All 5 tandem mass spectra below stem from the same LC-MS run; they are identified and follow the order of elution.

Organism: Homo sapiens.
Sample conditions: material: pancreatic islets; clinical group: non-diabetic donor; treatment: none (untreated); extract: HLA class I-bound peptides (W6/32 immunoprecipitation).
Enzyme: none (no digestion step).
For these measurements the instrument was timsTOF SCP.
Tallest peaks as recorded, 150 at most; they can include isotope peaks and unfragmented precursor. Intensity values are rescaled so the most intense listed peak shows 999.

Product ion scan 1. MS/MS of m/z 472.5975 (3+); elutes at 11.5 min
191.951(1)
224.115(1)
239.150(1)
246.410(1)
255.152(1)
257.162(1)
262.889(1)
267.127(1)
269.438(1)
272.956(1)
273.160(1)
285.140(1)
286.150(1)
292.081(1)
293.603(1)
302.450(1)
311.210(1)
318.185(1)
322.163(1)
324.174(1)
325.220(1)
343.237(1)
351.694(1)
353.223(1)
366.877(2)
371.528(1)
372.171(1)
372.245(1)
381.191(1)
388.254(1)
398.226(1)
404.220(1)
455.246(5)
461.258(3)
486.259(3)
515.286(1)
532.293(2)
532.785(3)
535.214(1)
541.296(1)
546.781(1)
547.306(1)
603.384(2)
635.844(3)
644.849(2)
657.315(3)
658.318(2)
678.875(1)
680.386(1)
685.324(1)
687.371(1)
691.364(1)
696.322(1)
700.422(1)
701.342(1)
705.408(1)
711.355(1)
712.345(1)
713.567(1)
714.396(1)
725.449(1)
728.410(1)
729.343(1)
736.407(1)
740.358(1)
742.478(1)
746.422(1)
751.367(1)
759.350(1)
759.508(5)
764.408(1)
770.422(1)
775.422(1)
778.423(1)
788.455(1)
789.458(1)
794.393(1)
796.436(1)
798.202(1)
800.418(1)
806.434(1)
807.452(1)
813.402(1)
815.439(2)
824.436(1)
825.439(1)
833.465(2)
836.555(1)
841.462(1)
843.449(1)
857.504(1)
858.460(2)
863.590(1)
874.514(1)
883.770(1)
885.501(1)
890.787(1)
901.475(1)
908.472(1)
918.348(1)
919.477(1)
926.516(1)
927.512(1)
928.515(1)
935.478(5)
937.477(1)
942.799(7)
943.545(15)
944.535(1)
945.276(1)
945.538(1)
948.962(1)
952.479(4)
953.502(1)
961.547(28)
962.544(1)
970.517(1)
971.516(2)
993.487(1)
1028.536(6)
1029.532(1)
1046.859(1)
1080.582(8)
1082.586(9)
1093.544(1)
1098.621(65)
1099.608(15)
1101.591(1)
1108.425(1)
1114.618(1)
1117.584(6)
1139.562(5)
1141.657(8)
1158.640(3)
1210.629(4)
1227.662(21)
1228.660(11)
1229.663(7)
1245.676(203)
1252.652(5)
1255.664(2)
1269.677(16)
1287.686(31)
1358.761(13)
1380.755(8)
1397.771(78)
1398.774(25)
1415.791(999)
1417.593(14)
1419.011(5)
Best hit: GLFHSDRSKLQK
Match probability: 0.90
Mods: none | Elemental formula: C62H102N20O18 | Mass error: +1.8 ppm | Explained intensity: 79% | Cleavages seen: 8 of 11 | Source protein: Polyhomeotic-like protein 2 (PHC2, Q8IXK0) | Location: 678-689 | Protein's organism: Homo sapiens
Assigned peaks:
| m/z | ion |
|---|---|
| 257.162 | y2-H2O |
| 318.185 | b3 |
| 366.877 | y9(3+) |
| 372.171 | internal FHS |
| 388.254 | y3 |
| 398.226 | internal LFH |
| 455.246 | b4 |
| 541.296 | y9-NH3(2+) |
| 603.384 | y5 |
| 813.402 | b7 |
| 874.514 | y7 |
| 943.545 | y8-H2O |
| 944.535 | y8-H2O iso1 |
| 945.538 | y8-H2O iso2 |
| 961.547 | y8 |
| 962.544 | y8 iso1 |
| 1028.536 | b9 |
| 1029.532 | b9 iso1 |
| 1227.662 | y10-H2O |
| 1228.660 | y10-H2O iso1 |
| 1229.663 | y10-H2O iso2 |
| 1245.676 | y10 |
| 1252.652 | b11-NH3 |
| 1269.677 | b11 |
| 1358.761 | y11 |
| 1415.791 | p |

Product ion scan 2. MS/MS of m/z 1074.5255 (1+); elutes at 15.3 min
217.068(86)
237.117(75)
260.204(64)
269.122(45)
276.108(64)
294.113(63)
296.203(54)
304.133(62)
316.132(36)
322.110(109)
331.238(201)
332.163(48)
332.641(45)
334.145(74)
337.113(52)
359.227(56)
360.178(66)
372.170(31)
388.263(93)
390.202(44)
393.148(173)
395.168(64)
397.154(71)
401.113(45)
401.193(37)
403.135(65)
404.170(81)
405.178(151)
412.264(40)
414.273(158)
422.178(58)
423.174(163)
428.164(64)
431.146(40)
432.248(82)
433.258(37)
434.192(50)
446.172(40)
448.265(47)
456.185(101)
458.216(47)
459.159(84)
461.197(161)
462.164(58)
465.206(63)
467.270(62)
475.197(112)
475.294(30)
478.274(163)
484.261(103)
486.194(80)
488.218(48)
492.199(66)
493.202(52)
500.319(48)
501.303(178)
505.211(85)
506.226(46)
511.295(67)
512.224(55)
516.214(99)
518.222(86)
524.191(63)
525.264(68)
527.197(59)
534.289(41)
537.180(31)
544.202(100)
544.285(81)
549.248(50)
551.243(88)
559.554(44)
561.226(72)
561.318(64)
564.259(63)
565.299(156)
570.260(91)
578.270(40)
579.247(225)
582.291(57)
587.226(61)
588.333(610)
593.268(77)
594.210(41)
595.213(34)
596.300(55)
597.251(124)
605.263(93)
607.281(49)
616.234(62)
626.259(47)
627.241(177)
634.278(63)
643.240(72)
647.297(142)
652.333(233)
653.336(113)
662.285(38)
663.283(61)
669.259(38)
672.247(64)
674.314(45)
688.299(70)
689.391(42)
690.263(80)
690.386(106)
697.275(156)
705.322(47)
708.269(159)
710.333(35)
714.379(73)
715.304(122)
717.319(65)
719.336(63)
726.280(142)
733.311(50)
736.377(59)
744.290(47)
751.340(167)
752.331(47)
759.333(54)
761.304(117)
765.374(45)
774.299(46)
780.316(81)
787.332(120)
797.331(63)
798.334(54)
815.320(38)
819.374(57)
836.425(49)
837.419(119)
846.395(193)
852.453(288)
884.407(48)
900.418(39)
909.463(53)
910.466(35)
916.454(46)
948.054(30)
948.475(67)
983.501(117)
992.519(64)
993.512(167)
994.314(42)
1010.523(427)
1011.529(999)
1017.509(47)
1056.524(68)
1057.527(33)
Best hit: GTYTSSM[Oxidation]ALK
Match probability: 0.99
Mods: oxidation on M7 | Elemental formula: C45H75N11O17S | Mass error: +11.1 ppm | Explained intensity: 29% | Cleavages seen: 7 of 9 | Source protein: Electrogenic sodium bicarbonate cotransporter 1 (SLC4A4, Q9Y6R1) | Location: 702-711 | Protein's organism: Homo sapiens
Assigned peaks:
| m/z | ion |
|---|---|
| 260.204 | y2 |
| 331.238 | y3 |
| 414.273 | y4-CH4SO |
| 423.174 | b4 |
| 478.274 | y4 |
| 492.199 | b5-H2O |
| 501.303 | y5-CH4SO |
| 565.299 | y5 |
| 579.247 | b6-H2O |
| 588.333 | y6-CH4SO |
| 597.251 | b6 |
| 652.333 | y6 |
| 653.336 | y6 iso1 |
| 689.391 | y7-CH4SO |
| 726.280 | b7-H2O |
| 736.377 | y7-NH3 |
| 744.290 | b7 |
| 787.332 | a8 |
| 797.331 | b8-H2O |
| 798.334 | b8-H2O iso1 |
| 815.320 | b8 |
| 852.453 | y8-CH4SO |
| 916.454 | y8 |
| 1010.523 | p-CH4SO |
| 1017.509 | y9 |
| 1056.524 | p-H2O |
| 1057.527 | p-H2O iso1 |

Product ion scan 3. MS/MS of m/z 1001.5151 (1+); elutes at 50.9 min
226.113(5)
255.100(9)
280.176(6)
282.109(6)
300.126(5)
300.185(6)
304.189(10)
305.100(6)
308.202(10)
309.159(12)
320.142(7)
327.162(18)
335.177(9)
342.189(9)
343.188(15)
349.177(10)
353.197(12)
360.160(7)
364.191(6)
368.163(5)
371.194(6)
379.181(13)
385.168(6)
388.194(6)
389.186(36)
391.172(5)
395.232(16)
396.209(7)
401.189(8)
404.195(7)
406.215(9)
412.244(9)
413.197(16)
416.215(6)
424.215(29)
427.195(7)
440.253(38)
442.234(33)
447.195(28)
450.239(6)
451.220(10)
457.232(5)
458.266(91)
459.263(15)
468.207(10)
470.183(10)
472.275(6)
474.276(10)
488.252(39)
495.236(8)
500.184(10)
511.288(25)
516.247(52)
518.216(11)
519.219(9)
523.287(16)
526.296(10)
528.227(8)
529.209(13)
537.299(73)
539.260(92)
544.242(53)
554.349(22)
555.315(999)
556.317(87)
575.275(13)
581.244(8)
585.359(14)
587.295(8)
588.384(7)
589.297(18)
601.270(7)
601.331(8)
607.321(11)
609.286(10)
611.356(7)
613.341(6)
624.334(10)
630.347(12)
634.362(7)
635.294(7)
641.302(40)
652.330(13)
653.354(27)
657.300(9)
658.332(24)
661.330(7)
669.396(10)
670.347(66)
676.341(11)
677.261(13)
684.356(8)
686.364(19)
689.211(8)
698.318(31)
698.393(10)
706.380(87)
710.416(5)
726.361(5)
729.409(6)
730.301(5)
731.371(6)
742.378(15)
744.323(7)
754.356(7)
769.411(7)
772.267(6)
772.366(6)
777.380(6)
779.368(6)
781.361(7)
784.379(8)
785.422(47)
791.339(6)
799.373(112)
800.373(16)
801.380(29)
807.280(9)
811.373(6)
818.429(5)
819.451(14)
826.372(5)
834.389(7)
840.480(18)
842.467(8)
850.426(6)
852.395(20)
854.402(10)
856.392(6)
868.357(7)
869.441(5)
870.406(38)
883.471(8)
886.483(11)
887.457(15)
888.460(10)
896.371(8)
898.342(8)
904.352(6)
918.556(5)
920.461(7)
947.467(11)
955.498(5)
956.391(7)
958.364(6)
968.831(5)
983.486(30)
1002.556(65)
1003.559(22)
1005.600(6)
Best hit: SLMDPPGTAL
Match probability: 0.99
Mods: none | Elemental formula: C43H72N10O15S | Mass error: +17.9 ppm | Explained intensity: 55% | Cleavages seen: 8 of 9 | Source protein: Mediator of RNA polymerase II transcription subunit 24 (MED24, O75448) | Location: 800-809 | Protein's organism: Homo sapiens
Assigned peaks:
| m/z | ion |
|---|---|
| 304.189 | y3 |
| 360.160 | internal LMD |
| 440.253 | y5-H2O |
| 447.195 | b4 |
| 458.266 | y5 |
| 459.263 | y5 iso1 |
| 516.247 | a5 |
| 537.299 | y6-H2O |
| 544.242 | b5 |
| 555.315 | y6 |
| 556.317 | y6 iso1 |
| 641.302 | b6 |
| 652.330 | y7-H2O |
| 670.347 | y7 |
| 698.318 | b7 |
| 781.361 | b8-H2O |
| 799.373 | b8 |
| 800.373 | b8 iso1 |
| 801.380 | y8 |
| 852.395 | b9-H2O |
| 870.406 | b9 |
| 983.486 | p-H2O |

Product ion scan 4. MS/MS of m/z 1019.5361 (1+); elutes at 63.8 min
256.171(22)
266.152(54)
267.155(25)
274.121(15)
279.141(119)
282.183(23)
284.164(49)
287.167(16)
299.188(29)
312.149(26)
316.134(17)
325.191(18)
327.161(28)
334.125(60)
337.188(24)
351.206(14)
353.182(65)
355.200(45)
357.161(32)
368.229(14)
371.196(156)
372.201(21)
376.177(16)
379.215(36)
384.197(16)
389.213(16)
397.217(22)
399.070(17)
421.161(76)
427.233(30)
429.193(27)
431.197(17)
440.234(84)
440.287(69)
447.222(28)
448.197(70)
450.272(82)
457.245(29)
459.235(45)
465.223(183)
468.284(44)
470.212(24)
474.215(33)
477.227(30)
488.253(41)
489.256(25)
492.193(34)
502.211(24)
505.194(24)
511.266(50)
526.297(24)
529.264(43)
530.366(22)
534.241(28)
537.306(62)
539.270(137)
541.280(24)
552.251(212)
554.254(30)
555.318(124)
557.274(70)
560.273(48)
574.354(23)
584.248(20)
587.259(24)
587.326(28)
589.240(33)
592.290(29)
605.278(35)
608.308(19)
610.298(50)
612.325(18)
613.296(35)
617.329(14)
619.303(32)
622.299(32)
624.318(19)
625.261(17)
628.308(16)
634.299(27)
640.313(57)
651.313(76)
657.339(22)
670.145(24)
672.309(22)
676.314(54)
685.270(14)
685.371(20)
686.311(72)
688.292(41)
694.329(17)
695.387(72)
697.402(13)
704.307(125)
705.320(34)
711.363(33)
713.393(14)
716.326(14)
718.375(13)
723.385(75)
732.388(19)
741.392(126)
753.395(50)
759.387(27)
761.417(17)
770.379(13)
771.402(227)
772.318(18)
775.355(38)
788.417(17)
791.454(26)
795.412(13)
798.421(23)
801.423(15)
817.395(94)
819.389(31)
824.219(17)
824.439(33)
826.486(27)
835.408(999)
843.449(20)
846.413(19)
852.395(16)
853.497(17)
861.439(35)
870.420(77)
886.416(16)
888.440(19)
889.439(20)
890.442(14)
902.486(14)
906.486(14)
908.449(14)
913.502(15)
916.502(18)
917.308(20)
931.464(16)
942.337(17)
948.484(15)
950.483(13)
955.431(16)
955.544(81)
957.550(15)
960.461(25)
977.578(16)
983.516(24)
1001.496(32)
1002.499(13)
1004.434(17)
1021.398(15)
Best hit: ALPSVSWM[Oxidation]L
Match probability: 0.99
Mods: oxidation on M8 | Elemental formula: C47H74N10O13S | Mass error: +12.8 ppm | Explained intensity: 54% | Cleavages seen: 8 of 8
Assigned peaks:
| m/z | ion |
|---|---|
| 266.152 | internal PSV-H2O |
| 274.121 | internal SW |
| 279.141 | y2 |
| 282.183 | b3 |
| 284.164 | internal PSV |
| 334.125 | internal WM[Oxidation] |
| 351.206 | b4-H2O |
| 371.196 | internal PSVS |
| 372.201 | internal PSVS iso1 |
| 421.161 | internal SWM[Oxidation] |
| 440.287 | a5 |
| 450.272 | b5-H2O |
| 465.223 | y3 |
| 468.284 | b5 |
| 488.253 | y4-CH4SO |
| 489.256 | y4-CH4SO iso1 |
| 534.241 | y4-H2O |
| 537.306 | b6-H2O |
| 552.251 | y4 |
| 555.318 | b6 |
| 557.274 | internal PSVSW |
| 587.326 | y5-CH4SO |
| 651.313 | y5 |
| 704.307 | internal PSVSWM[Oxidation] |
| 705.320 | internal PSVSWM[Oxidation] iso1 |
| 713.393 | a7 |
| 723.385 | b7-H2O |
| 741.392 | b7 |
| 771.402 | y7-CH4SO |
| 817.395 | y7-H2O |
| 824.439 | b8-CH4SO |
| 835.408 | y7 |
| 870.420 | b8-H2O |
| 888.440 | b8 |
| 889.439 | b8 iso1 |
| 890.442 | b8 iso2 |
| 948.484 | y8 |
| 955.544 | p-CH4SO |
| 1001.496 | p-H2O |
| 1002.499 | p-H2O iso1 |

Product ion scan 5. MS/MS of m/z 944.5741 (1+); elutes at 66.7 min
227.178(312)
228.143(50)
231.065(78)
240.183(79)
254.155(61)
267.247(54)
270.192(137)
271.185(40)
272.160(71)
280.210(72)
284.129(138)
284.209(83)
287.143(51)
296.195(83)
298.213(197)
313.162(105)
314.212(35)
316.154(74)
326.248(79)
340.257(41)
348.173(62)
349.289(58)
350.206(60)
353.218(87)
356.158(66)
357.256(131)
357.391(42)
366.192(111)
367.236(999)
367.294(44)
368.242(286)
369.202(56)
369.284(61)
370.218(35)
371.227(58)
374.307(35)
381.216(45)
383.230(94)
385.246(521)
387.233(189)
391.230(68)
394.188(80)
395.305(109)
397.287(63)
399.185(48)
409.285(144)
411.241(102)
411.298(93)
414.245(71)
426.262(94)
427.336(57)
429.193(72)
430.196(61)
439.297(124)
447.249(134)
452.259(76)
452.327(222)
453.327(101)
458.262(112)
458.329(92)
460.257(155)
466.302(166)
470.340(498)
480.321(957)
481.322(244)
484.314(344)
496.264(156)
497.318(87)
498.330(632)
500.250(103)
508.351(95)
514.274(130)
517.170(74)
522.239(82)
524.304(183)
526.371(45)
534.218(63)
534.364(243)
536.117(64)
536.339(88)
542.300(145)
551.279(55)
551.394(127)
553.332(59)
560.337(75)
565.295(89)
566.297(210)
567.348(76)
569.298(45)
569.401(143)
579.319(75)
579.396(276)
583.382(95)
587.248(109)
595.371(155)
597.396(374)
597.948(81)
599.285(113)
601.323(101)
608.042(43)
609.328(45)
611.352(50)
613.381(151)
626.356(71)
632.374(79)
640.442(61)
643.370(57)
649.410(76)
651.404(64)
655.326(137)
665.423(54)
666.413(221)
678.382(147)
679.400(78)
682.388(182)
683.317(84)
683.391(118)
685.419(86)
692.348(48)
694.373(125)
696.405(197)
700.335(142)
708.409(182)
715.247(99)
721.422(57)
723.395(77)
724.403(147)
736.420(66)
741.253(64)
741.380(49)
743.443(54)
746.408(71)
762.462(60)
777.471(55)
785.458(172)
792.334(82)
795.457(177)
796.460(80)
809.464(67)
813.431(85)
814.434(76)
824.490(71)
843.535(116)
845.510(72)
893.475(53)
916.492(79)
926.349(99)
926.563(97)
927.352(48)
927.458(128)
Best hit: LLASIVSEL
Match probability: 0.95
Mods: none | Elemental formula: C43H77N9O14 | Mass error: +8.3 ppm | Explained intensity: 36% | Cleavages seen: 5 of 8 | Source protein: E3 ubiquitin-protein ligase MYCBP2 (MYCBP2, O75592) | Location: 1695-1703 | Protein's organism: Homo sapiens
Assigned peaks:
| m/z | ion |
|---|---|
| 227.178 | b2 |
| 254.155 | internal LAS-H2O |
| 272.160 | internal LAS |
| 298.213 | b3 |
| 316.154 | internal VSE |
| 348.173 | y3 |
| 357.256 | a4 |
| 367.236 | b4-H2O |
| 368.242 | b4-H2O iso1 |
| 371.227 | internal ASIV |
| 385.246 | b4 |
| 447.249 | y4 |
| 470.340 | a5 |
| 480.321 | b5-H2O |
| 481.322 | b5-H2O iso1 |
| 498.330 | b5 |
| 560.337 | y5 |
| 569.401 | a6 |
| 579.396 | b6-H2O |
| 597.396 | b6 |
| 666.413 | b7-H2O |
| 795.457 | b8-H2O |
| 796.460 | b8-H2O iso1 |
| 926.563 | p-H2O |